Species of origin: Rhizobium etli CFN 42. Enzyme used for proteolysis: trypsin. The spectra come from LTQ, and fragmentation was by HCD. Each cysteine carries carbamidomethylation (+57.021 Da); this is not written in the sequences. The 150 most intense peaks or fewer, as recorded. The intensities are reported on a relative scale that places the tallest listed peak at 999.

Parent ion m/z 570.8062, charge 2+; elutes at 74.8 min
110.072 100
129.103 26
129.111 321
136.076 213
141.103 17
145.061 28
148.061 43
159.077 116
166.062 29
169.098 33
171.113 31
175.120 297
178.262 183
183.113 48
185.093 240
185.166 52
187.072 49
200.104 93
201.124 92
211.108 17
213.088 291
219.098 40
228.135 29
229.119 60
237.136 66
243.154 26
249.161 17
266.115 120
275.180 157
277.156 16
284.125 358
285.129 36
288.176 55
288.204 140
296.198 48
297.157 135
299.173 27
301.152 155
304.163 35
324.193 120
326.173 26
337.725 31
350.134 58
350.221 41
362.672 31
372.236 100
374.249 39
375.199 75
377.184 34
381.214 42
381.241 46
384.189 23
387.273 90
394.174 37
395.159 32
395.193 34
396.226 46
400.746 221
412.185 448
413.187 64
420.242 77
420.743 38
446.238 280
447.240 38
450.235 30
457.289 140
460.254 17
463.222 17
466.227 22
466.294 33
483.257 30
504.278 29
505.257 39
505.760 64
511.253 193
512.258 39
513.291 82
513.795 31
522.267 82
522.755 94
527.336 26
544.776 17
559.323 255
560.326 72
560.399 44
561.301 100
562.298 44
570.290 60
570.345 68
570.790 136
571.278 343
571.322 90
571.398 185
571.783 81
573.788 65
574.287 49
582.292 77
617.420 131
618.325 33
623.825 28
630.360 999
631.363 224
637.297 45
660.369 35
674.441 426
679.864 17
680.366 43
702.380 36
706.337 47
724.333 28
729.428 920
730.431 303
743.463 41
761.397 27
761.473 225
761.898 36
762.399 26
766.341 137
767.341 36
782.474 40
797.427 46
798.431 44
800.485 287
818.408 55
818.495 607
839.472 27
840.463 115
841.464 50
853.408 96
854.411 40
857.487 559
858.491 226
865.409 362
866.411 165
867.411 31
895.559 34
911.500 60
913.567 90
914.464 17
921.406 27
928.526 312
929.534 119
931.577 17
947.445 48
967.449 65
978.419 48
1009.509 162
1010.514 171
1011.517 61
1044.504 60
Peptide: DPAQVAIAAER [99%]
Formula: C48H81N15O17 | Precursor mass error: +3.8 ppm | Explained intensity: 46% | Cleavages seen: 10 of 10 | Source protein: Aminotransferase (aspB1, Q2KCQ0) | Precursor neutral mass: 1139.598 Da
Peaks accounted for:
175.120: y1
304.163: y2
375.199: y3
446.238: y4
559.323: y5
630.360: y6
729.428: y7
857.487: y8
928.526: y9
513.291: y10 2+
213.088: b2
284.125: b3
412.185: b4
511.253: b5
582.292: b6
839.472: y8-H2O
840.463: y8-NH3
420.242: y8-H2O 2+
911.500: y9-NH3
266.115: b3-H2O
394.174: b4-H2O
395.159: b4-NH3
185.093: a2
384.189: a4
483.257: a5
141.103: int(PA-CO)
169.098: int(PA)
171.113: int(VA)
200.104: int(AQ)
228.135: int(QV)
297.157: int(PAQ)
299.173: int(AQV)
396.226: int(PAQV)
285.129: b3 isotope
413.187: b4 isotope
420.743: y8-H2O 2+ isotope
447.240: y4 isotope
512.258: b5 isotope
513.795: y10 2+ isotope
560.326: y5 isotope
631.363: y6 isotope
730.431: y7 isotope
841.464: y8-NH3 isotope
858.491: y8 isotope
929.534: y9 isotope